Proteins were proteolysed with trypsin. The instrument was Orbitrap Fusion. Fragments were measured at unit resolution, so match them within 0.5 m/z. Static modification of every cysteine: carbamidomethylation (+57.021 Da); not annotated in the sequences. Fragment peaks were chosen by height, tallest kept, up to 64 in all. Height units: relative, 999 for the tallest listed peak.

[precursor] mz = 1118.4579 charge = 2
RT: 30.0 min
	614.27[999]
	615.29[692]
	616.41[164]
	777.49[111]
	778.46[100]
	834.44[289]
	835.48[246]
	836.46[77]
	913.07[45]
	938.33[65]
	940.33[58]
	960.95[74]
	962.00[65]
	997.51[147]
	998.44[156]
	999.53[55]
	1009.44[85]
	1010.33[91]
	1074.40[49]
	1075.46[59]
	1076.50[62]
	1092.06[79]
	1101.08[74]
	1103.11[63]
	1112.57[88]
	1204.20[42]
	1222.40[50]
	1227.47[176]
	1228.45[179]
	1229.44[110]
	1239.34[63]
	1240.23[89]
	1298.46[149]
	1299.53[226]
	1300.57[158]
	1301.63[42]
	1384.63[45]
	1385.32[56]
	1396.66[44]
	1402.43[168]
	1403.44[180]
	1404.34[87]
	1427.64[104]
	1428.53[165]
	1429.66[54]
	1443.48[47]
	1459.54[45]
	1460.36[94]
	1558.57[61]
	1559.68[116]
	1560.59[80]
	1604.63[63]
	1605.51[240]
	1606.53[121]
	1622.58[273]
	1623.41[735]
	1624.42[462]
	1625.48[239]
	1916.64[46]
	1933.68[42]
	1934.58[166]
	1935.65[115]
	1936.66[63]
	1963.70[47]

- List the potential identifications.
  - ICDCEMEADDYGYPTIGAR (confident, 99%)

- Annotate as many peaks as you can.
  - y6, 614.27
- y7, 777.49
- y8, 834.44
- b7, 938.33
- y9, 997.51
- b8, 1009.44
- y10, 1112.57
- b10-NH3, 1222.40
- y11, 1227.47
- b10, 1239.34
- y12, 1298.46
- b11, 1402.43
- b11 isotope, 1403.44
- y13, 1427.64
- b12, 1459.54
- y14, 1558.57
- b13-H2O, 1604.63
- b13, 1622.58
- b16-NH3, 1916.64
- b16, 1933.68